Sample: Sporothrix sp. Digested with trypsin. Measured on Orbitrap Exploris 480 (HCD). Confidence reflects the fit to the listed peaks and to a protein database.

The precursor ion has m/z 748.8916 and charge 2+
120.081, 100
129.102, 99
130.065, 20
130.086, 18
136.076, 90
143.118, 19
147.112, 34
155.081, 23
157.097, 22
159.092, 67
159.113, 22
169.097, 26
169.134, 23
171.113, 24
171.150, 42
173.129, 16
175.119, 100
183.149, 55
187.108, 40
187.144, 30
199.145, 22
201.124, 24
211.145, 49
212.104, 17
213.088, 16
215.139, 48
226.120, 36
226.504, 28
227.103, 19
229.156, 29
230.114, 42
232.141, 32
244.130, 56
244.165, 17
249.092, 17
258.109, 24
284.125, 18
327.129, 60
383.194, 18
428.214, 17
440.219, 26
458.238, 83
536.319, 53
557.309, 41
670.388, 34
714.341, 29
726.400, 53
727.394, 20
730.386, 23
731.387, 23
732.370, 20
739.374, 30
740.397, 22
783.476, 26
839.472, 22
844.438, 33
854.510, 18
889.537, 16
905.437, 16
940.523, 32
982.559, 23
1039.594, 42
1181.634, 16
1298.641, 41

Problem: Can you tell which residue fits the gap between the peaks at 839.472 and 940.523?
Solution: That is a gap of 101.051, so it matches threonine (T) (residue mass 101.048).

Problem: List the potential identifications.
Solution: VVDNETLGYFLAR (prob. 0.99)

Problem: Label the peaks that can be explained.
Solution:
ion	m/z
y_1 +R	175.12
y_6	726.40
y_7 +L	839.47
y_8 +T	940.52
y_11 +DNE	1298.64
b_2 +VV	199.15
b_4 +DN	428.21
a_2	171.15
immonium F	120.08
immonium Y	136.08